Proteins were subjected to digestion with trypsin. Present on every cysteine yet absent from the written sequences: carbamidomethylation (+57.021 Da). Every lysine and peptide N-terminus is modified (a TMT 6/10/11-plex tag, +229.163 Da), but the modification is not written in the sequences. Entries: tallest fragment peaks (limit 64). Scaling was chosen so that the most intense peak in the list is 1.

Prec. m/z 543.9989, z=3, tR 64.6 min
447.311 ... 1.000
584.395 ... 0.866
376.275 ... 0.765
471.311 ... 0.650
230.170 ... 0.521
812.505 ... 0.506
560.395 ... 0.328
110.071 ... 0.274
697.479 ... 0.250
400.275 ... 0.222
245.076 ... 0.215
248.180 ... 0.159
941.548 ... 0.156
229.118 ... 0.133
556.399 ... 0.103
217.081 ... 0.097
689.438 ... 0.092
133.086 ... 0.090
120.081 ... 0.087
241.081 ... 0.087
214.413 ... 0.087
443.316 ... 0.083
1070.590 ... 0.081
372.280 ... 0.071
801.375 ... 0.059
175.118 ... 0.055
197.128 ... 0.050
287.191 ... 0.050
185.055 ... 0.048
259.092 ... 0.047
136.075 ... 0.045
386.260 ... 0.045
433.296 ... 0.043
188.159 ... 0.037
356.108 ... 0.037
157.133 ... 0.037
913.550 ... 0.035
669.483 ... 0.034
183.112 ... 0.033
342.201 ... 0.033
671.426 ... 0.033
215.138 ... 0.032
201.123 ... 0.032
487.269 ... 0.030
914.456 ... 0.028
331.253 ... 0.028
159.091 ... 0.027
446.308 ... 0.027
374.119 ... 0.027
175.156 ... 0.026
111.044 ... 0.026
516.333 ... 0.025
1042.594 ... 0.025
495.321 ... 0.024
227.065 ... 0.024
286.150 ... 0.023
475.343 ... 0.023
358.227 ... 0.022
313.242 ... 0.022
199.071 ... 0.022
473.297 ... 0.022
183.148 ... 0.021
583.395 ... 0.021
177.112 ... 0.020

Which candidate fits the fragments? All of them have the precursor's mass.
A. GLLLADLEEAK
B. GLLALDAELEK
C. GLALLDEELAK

Best fit: C

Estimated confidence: confident
Peak assignments:
376.275 y1
447.311 y2
560.395 y3
689.438 y4
287.191 b1
400.275 b2
471.311 b3
584.395 b4
697.479 b5
812.505 b6
941.548 b7
1070.590 b8
671.426 y4-18
372.280 a2
443.316 a3
556.399 a4
669.483 a5
913.550 a7
1042.594 a8
201.123 int(LD-28)
217.081 int(DE-28)
227.065 int(DE-18)
229.118 int(LD)
241.081 int(EE-18)
245.076 int(DE)
259.092 int(EE)
342.201 int(LLD)
356.108 int(DEE-18)
374.119 int(DEE)
230.170 whole tag